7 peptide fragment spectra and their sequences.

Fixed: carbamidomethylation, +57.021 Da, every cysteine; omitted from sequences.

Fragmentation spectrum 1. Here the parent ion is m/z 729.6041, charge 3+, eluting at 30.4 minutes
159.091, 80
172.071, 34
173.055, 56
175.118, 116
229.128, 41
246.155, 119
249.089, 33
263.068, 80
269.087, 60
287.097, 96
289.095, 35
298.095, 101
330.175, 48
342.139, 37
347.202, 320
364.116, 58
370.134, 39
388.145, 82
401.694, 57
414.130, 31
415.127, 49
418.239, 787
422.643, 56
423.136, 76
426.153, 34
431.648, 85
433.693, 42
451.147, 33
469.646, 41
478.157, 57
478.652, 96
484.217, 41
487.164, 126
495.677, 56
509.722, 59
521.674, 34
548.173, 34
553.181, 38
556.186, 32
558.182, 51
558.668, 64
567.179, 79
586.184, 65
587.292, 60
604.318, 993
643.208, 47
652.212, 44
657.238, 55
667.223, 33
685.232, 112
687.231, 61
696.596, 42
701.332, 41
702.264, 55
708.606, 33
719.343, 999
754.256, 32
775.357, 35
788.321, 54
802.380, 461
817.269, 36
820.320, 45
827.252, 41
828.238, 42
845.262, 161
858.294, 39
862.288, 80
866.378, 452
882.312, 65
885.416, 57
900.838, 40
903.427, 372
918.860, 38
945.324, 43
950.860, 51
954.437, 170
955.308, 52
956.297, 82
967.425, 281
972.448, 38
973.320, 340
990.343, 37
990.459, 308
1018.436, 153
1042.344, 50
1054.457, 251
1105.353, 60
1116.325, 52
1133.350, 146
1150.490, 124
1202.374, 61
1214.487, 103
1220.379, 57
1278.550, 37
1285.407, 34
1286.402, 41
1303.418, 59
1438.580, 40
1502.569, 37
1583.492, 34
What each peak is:
175.118 y(1)
246.155 y(2)
347.202 y(3)
418.239 y(4)
604.318 y(5)
719.343 y(6)
866.378 y(7)
433.693 y(7) 2+
967.425 y(8)
484.217 y(8) 2+
1054.457 y(9)
1214.487 y(10)
1502.569 y(12)
820.320 y(13) 2+
950.860 y(15) 2+
173.055 b(2)
287.097 b(3)
388.145 b(4)
548.173 b(5)
685.232 b(6)
845.262 b(7)
423.136 b(7) 2+
973.320 b(8)
487.164 b(8) 2+
1133.350 b(9)
567.179 b(9) 2+
1220.379 b(10)
1583.492 b(13)
229.128 y(2)-NH3
330.175 y(3)-NH3
587.292 y(5)-NH3
701.332 y(6)-H2O
802.380 y(7)-CH4SO
401.694 y(7)-CH4SO 2+
903.427 y(8)-CH4SO
990.459 y(9)-CH4SO
1150.490 y(10)-CH4SO
1278.550 y(11)-CH4SO
1438.580 y(12)-CH4SO
788.321 y(13)-CH4SO 2+
918.860 y(15)-CH4SO 2+
269.087 b(3)-H2O
370.134 b(4)-H2O
667.223 b(6)-H2O
827.252 b(7)-H2O
828.238 b(7)-NH3
414.130 b(7)-H2O 2+
955.308 b(8)-H2O
956.297 b(8)-NH3
478.157 b(8)-H2O 2+
478.652 b(8)-NH3 2+
1116.325 b(9)-NH3
558.668 b(9)-NH3 2+
1202.374 b(10)-H2O
1303.418 b(11)-H2O
652.212 b(11)-H2O 2+
657.238 a(6)
817.269 a(7)
945.324 a(8)
1105.353 a(9)
172.071 internal GN
249.089 internal TM[Oxidation]
263.068 internal M[Oxidation]D
289.095 internal CQ
298.095 internal CH
364.116 internal TM[Oxidation]D
426.153 internal HCQ
451.147 internal STM[Oxidation]D
586.184 internal CHCQ
159.091 imm(W)
Proposed peptide: DGNTCHCQCSTM[Oxidation]DWATAR (confidence 99%)
PTMs: oxidation on M12

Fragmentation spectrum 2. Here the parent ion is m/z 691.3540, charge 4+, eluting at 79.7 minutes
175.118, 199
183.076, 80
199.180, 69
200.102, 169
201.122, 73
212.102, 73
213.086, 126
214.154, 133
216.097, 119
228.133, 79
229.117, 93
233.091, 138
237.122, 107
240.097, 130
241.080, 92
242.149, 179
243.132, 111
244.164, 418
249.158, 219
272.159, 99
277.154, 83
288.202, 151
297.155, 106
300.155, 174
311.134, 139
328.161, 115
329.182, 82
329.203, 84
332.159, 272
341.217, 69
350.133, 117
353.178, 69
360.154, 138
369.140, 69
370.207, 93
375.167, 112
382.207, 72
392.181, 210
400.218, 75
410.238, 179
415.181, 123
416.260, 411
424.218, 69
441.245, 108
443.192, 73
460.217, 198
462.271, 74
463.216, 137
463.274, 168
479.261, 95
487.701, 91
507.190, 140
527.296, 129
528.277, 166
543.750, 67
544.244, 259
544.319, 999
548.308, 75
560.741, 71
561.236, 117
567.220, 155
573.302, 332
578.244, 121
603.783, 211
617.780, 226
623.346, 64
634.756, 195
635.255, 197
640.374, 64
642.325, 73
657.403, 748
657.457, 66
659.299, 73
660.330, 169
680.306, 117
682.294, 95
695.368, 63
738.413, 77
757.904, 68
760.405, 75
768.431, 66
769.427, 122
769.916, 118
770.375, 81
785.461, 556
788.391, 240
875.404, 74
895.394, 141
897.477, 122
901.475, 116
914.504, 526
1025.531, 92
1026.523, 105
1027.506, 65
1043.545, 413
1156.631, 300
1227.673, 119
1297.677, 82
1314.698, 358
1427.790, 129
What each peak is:
175.118 y(1)
288.202 y(2)
416.260 y(3)
544.319 y(4)
657.403 y(5)
329.203 y(5) 2+
785.461 y(6)
914.504 y(7)
1043.545 y(8)
1156.631 y(9)
1227.673 y(10)
1314.698 y(11)
1427.790 y(12)
527.296 y(4)-NH3
640.374 y(5)-NH3
768.431 y(6)-NH3
897.477 y(7)-NH3
1025.531 y(8)-H2O
1026.523 y(8)-NH3
1297.677 y(11)-NH3
769.916 y(13)-NH3 2+
272.159 internal ISA
329.182 internal QLS
341.217 internal VQL
370.207 internal QIQ
400.218 internal QISA
Proposed peptide: YCVQLSQIQSQISALEEQLQQIR (confidence 99%)
PTMs: only the fixed ones

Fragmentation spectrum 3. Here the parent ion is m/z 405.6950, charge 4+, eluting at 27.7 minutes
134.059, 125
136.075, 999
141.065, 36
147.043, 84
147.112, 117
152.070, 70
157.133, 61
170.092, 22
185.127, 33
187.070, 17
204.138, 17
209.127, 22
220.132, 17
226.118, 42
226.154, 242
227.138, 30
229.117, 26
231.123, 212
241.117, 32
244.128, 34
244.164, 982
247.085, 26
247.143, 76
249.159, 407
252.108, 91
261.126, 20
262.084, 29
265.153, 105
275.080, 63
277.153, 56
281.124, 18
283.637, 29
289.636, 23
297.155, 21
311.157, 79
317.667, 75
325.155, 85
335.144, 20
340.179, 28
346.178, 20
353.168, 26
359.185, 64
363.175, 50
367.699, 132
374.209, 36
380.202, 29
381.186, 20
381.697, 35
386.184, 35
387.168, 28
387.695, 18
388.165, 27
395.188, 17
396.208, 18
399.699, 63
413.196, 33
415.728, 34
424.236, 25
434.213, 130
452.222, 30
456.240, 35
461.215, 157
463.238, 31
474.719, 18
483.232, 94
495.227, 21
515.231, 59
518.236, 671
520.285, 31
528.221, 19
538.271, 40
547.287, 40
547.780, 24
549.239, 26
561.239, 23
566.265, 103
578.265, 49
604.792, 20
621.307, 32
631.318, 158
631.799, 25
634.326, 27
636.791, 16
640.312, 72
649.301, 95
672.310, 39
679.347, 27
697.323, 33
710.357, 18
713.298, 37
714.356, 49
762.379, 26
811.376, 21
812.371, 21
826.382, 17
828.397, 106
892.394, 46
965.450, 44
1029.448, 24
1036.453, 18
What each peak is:
147.112 y(1)
244.164 y(2)
461.215 y(4)
518.236 y(5)
631.318 y(6)
892.394 y(8)
1029.448 y(9)
515.231 y(9) 2+
636.791 y(11) 2+
672.310 y(12) 2+
277.153 b(2)
495.227 b(8) 2+
226.154 y(2)-H2O
227.138 y(2)-NH3
386.184 y(3)-H2O
387.168 y(3)-NH3
714.356 y(7)-CH4SO
828.397 y(8)-CH4SO
483.232 y(9)-CH4SO 2+
604.792 y(11)-CH4SO 2+
640.312 y(12)-CH4SO 2+
710.357 b(6)-H2O
413.196 b(7)-NH3 2+
249.159 a(2)
157.133 internal IA-CO
185.127 internal IA
187.070 internal AD
244.128 internal DK
252.108 internal HN
261.126 internal M[Oxidation]L
262.084 internal NM[Oxidation]
275.080 internal GGC
380.202 internal KHN
381.186 internal DKH
388.165 internal LGGC
452.222 internal ADKH
136.075 imm(Y)
Proposed peptide: YIADKHNM[Oxidation]LGGCPK (confidence 99%)
PTMs: oxidation on M8

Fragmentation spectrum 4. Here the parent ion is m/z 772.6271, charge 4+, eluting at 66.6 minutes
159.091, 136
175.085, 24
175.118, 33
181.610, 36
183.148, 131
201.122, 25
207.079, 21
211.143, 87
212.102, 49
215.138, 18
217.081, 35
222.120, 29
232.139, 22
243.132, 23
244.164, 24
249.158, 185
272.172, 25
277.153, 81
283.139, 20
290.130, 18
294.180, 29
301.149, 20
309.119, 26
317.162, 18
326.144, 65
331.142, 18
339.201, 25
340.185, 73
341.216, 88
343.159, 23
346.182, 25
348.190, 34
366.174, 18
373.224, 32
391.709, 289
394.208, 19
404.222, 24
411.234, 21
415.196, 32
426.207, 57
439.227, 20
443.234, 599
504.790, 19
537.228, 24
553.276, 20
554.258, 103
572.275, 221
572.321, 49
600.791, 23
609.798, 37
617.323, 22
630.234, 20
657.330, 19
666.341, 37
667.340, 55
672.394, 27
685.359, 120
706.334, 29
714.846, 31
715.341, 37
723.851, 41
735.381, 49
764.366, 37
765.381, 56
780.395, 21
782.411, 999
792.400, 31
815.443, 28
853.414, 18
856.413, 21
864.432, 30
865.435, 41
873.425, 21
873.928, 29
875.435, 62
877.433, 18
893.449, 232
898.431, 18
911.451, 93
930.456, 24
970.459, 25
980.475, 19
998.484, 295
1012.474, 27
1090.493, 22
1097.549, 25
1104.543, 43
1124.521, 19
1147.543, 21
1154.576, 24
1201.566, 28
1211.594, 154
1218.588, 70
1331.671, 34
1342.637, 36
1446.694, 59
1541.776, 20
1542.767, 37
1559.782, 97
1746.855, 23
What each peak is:
175.118 y(1)
232.139 y(2)
346.182 y(3)
443.234 y(4)
222.120 y(4) 2+
572.275 y(5)
685.359 y(6)
782.411 y(7)
391.709 y(7) 2+
911.451 y(8)
998.484 y(9)
1097.549 y(10)
1154.576 y(11)
1211.594 y(12)
1342.637 y(13)
373.224 b(3)
572.321 b(5)
735.381 b(6)
792.400 b(7)
893.449 b(8)
1104.543 b(10)
1218.588 b(11)
609.798 b(11) 2+
1331.671 b(12)
666.341 b(12) 2+
1446.694 b(13)
723.851 b(13) 2+
1559.782 b(14)
780.395 b(14) 2+
873.425 b(15) 2+
426.207 y(4)-NH3
765.381 y(7)-NH3
980.475 y(9)-H2O
875.435 b(8)-H2O
1201.566 b(11)-NH3
600.791 b(11)-H2O 2+
657.330 b(12)-H2O 2+
714.846 b(13)-H2O 2+
715.341 b(13)-NH3 2+
1541.776 b(14)-H2O
864.432 b(15)-H2O 2+
183.148 internal PL-CO
211.143 internal PL
212.102 internal PN
215.138 internal LE-CO
217.081 internal SE
243.132 internal LE
301.149 internal GGVS
326.144 internal PNN
331.142 internal MAQ
340.185 internal EPL
343.159 internal NID
415.196 internal DIW
439.227 internal PNNI
554.258 internal PNNID
667.340 internal PNNIDI
159.091 imm(W)
873.928 b(15) 2+ isotope
1542.767 b(14)-H2O isotope
Proposed peptide: KLMAQYGTPNNIDIWMGGVSEPLEPNGR (confidence 99%)
PTMs: none

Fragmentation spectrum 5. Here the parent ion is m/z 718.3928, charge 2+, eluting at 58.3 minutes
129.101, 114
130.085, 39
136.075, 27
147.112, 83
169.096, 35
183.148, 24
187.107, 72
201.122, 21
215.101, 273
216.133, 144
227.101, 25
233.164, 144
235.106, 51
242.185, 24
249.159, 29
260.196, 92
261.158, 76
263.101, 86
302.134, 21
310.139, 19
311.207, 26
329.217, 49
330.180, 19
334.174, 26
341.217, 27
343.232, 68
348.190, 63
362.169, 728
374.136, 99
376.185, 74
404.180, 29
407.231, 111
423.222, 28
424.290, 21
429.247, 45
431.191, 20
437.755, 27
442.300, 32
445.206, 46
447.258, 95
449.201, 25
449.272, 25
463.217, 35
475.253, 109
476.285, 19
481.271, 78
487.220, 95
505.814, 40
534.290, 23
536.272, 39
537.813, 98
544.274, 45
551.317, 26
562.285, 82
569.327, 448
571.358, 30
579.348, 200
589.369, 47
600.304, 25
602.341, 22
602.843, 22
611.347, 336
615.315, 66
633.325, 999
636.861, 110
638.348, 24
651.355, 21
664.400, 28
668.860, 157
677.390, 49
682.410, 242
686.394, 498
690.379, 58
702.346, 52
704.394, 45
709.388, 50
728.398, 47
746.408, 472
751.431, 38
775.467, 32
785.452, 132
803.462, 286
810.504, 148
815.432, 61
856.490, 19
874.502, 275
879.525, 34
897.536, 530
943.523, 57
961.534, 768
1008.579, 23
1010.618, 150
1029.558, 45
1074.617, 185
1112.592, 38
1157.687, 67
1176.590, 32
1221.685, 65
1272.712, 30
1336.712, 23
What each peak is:
147.112 y(1)
260.196 y(2)
407.231 y(3)
536.272 y(4)
633.325 y(5)
746.408 y(6)
874.502 y(7)
437.755 y(7) 2+
961.534 y(8)
481.271 y(8) 2+
1074.617 y(9)
537.813 y(9) 2+
1221.685 y(10)
611.347 y(10) 2+
1336.712 y(11)
668.860 y(11) 2+
215.101 b(2)
362.169 b(3)
475.253 b(4)
562.285 b(5)
690.379 b(6)
803.462 b(7)
1029.558 b(9)
1176.590 b(10)
129.101 y(1)-H2O
130.085 y(1)-NH3
242.185 y(2)-H2O
343.232 y(3)-CH4SO
569.327 y(5)-CH4SO
615.315 y(5)-H2O
682.410 y(6)-CH4SO
728.398 y(6)-H2O
810.504 y(7)-CH4SO
856.490 y(7)-H2O
897.536 y(8)-CH4SO
943.523 y(8)-H2O
449.272 y(8)-CH4SO 2+
1010.618 y(9)-CH4SO
505.814 y(9)-CH4SO 2+
1157.687 y(10)-CH4SO
579.348 y(10)-CH4SO 2+
602.341 y(10)-H2O 2+
1272.712 y(11)-CH4SO
636.861 y(11)-CH4SO 2+
544.274 b(5)-H2O
785.452 b(7)-H2O
1112.592 b(10)-CH4SO
187.107 a(2)
334.174 a(3)
447.258 a(4)
534.290 a(5)
775.467 a(7)
686.394 precursor-CH4SO 2+
709.388 precursor-H2O 2+
201.122 internal LS
216.133 internal SK
227.101 internal PE
233.164 internal FL-CO
235.106 internal DF-CO
261.158 internal FL
263.101 internal DF
311.207 internal LSK-H2O
329.217 internal LSK
330.180 internal FLS-H2O
348.190 internal FLS
374.136 internal PEM[Oxidation]
376.185 internal DFL
442.300 internal LSKL
463.217 internal DFLS
476.285 internal FLSK
487.220 internal LPEM[Oxidation]
602.843 y(10)-H2O 2+ isotope
Proposed peptide: VDFLSKLPEM[Oxidation]LK (confidence 99%)
PTMs: oxidation on M10

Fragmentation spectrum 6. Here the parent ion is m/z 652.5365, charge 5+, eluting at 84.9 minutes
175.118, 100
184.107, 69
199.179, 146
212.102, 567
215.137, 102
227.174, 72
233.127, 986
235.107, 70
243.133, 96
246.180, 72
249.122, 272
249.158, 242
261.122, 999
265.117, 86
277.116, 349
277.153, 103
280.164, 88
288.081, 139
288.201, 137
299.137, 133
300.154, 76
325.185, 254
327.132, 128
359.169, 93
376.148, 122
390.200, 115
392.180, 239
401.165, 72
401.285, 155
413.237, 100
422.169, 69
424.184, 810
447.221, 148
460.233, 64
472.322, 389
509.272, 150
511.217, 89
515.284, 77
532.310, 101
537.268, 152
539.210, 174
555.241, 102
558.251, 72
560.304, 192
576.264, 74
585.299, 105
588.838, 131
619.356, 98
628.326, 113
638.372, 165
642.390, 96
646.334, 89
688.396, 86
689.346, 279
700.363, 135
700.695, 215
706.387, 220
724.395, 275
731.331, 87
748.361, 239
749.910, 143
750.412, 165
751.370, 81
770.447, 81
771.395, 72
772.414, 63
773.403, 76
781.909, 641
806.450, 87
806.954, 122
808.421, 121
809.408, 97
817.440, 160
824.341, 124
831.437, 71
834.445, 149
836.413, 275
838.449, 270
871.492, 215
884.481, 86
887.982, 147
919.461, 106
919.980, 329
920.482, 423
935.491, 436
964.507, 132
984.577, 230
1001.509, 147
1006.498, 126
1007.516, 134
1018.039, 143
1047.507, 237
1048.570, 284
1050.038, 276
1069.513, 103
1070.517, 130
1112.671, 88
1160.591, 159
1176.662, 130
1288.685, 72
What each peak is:
175.118 y(1)
288.201 y(2)
401.285 y(3)
472.322 y(4)
619.356 y(5)
706.387 y(6)
834.445 y(7)
935.491 y(8)
1048.570 y(9)
1176.662 y(10)
588.838 y(10) 2+
638.372 y(11) 2+
724.395 y(13) 2+
781.909 y(14) 2+
838.449 y(15) 2+
919.980 y(16) 2+
1001.509 y(17) 2+
1050.038 y(18) 2+
700.363 y(18) 3+
808.421 y(21) 3+
277.116 b(2)
390.200 b(3)
447.221 b(4)
560.304 b(5)
689.346 b(6)
836.413 b(7)
1047.507 b(9)
1160.591 b(10)
642.390 y(6)-CH4SO
770.447 y(7)-CH4SO
871.492 y(8)-CH4SO
984.577 y(9)-CH4SO
1112.671 y(10)-CH4SO
749.910 y(14)-CH4SO 2+
806.450 y(15)-CH4SO 2+
887.982 y(16)-CH4SO 2+
1018.039 y(18)-CH4SO 2+
249.122 a(2)
532.310 a(5)
288.081 internal DGD
300.154 internal ELG
325.185 internal PNL
359.169 internal FPN
392.180 internal YID
401.165 internal IDGD
413.237 internal ELGL
424.184 internal PYY
537.268 internal LPYY
555.241 internal YYID
585.299 internal PNLPY
748.361 internal PNLPYY
700.695 y(18) 3+ isotope
750.412 y(14)-CH4SO 2+ isotope
806.954 y(15)-CH4SO 2+ isotope
920.482 y(16) 2+ isotope
Proposed peptide: FELGLEFPNLPYYIDGDVKLTQSM[Oxidation]AIIR (confidence 99%)
PTMs: oxidation on M24

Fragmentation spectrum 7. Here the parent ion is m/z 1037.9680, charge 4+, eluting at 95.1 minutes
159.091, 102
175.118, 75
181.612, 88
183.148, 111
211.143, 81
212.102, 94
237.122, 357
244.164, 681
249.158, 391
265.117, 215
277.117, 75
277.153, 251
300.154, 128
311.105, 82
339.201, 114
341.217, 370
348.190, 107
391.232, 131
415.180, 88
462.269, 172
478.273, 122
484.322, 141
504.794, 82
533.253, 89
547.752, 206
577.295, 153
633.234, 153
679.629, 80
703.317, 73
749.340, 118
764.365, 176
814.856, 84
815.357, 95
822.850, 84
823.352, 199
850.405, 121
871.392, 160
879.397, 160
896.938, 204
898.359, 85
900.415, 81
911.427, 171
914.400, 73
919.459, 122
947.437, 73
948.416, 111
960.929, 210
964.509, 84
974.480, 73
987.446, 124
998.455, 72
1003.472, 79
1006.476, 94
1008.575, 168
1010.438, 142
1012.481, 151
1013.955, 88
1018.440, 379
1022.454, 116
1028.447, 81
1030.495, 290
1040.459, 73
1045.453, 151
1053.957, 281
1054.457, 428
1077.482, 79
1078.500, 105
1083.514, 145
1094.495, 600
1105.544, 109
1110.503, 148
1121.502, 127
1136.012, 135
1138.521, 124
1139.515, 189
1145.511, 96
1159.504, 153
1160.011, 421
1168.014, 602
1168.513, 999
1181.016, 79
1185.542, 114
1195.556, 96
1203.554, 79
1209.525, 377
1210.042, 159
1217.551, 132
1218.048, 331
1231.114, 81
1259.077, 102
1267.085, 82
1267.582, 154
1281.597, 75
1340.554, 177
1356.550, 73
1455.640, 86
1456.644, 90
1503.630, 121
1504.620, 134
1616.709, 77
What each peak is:
244.164 y(2)
391.232 y(3)
462.269 y(4)
577.295 y(5)
850.405 y(7)
1094.495 y(9)
547.752 y(9) 2+
1209.525 y(10)
1340.554 y(11)
1503.630 y(12)
1616.709 y(13)
265.117 b(2)
900.415 b(8)
1138.521 b(10)
749.340 b(13) 2+
822.850 b(14) 2+
879.397 b(15) 2+
960.929 b(16) 2+
1018.440 b(17) 2+
1053.957 b(18) 2+
1110.503 b(19) 2+
1168.014 b(20) 2+
1217.551 b(21) 2+
1267.085 b(22) 2+
1030.495 y(9)-CH4SO
1121.502 b(10)-NH3
1045.453 b(18)-NH3 2+
1159.504 b(20)-NH3 2+
237.122 a(2)
300.154 internal DAL
415.180 internal DALD
633.234 internal PM[Oxidation]CLD
1054.457 b(18) 2+ isotope
1168.513 b(20) 2+ isotope
1218.048 b(21) 2+ isotope
1267.582 b(22) 2+ isotope
Proposed peptide: TYLNGDHVTHPDFM[Oxidation]LYDALDVVLYMDPM[Oxidation]CLDAFPK (confidence 99%)
PTMs: oxidation on M14 and oxidation on M28

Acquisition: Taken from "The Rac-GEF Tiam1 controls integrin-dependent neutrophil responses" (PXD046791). The sample was prepared from Mus musculus. Recorded for this sample: material: neutrophils; treatment: fMLP; bait GST-Rac1-G15A; extract: GST-Rac1-G15A pull-down, high-pH reversed-phase fractions. The protease here was trypsin. Acquisition: HCD on Orbitrap Fusion Lumos.